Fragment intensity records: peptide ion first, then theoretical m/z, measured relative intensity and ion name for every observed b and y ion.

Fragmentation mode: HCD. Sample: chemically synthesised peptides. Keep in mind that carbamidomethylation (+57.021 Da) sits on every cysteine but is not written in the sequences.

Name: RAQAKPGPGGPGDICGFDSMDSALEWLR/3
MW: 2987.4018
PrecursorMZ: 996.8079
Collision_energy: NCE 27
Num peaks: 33
175.119 12 y(1)+
427.241 10 b(4)+
432.246 7 b(9)++
460.757 13 b(10)++
474.282 9 y(3)+
555.336 60 b(5)+
595.307 100 b(13)++
603.325 9 y(4)+
651.849 29 b(14)++
709.410 8 b(7)+
731.865 19 b(15)++
760.375 5 b(16)++
787.446 5 y(6)+
833.910 12 b(17)++
863.485 5 b(9)+
874.478 22 y(7)+
891.423 34 b(18)++
920.506 7 b(10)+
989.505 14 y(8)+
1000.459 7 b(20)++
1034.959 8 y(18)++
1057.973 17 b(21)++
1063.469 8 y(19)++
1120.546 10 y(9)+
1140.507 9 y(21)++
1189.607 7 b(13)+
1207.578 21 y(10)+
1217.544 35 y(23)++
1258.071 10 b(25)++
1322.604 17 y(11)+
1526.694 13 y(13)+
1686.725 9 y(14)+
1799.809 9 y(15)+

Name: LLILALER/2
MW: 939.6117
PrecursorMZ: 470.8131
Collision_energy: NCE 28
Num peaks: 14
175.119 5 y(1)+
227.175 70 b(2)+
301.187 1 y(5)++
304.162 3 y(2)+
340.259 17 b(3)+
357.729 6 y(6)++
414.271 1 y(7)++
417.246 11 y(3)+
453.344 1 b(4)+
488.283 51 y(4)+
524.381 1 b(5)+
601.367 74 y(5)+
714.451 100 y(6)+
827.535 11 y(7)+

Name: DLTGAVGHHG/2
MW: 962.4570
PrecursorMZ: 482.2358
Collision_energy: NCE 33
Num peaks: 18
213.098 72 y(2)+
229.118 100 b(2)+
253.627 5 y(5)++
289.146 10 y(6)++
317.656 17 y(7)++
330.166 21 b(3)+
350.157 22 y(3)+
368.180 61 y(8)++
387.187 6 b(4)+
407.179 70 y(4)+
424.722 4 y(9)++
444.720 1 b(9)++
458.225 11 b(5)+
506.247 53 y(5)+
577.284 30 y(6)+
614.314 1 b(7)+
634.306 88 y(7)+
735.353 84 y(8)+

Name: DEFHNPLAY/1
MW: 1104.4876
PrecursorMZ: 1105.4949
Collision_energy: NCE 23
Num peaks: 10
463.255 3 y(4)+
529.204 16 b(4)+
577.298 8 y(5)+
643.247 100 b(5)+
714.357 9 y(6)+
740.300 5 b(6)+
853.384 25 b(7)+
861.425 9 y(7)+
924.421 65 b(8)+
990.468 3 y(8)+

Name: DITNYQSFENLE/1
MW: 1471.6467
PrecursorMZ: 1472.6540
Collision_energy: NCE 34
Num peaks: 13
148.060 3 y(1)+
229.118 40 b(2)+
261.145 6 y(2)+
330.166 26 b(3)+
375.187 6 y(3)+
444.209 46 b(4)+
607.272 100 b(5)+
651.298 3 y(5)+
735.331 11 b(6)+
822.363 12 b(7)+
969.431 4 b(8)+
1098.474 3 b(9)+
1325.601 3 b(11)+

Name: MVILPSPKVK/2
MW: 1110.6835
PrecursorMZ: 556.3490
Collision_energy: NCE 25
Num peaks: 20
147.113 3 y(1)+
231.116 51 b(2)+
246.181 1 y(2)+
328.211 9 y(6)++
344.200 61 b(3)+
384.753 3 y(7)++
441.295 13 y(8)++
457.284 14 b(4)+
471.329 4 y(4)+
483.296 1 b(9)++
490.829 4 y(9)++
554.337 1 b(5)+
558.361 2 y(5)+
641.369 1 b(6)+
655.414 100 y(6)+
768.498 25 y(7)+
866.517 1 b(8)+
881.582 34 y(8)+
965.585 2 b(9)+
980.650 3 y(9)+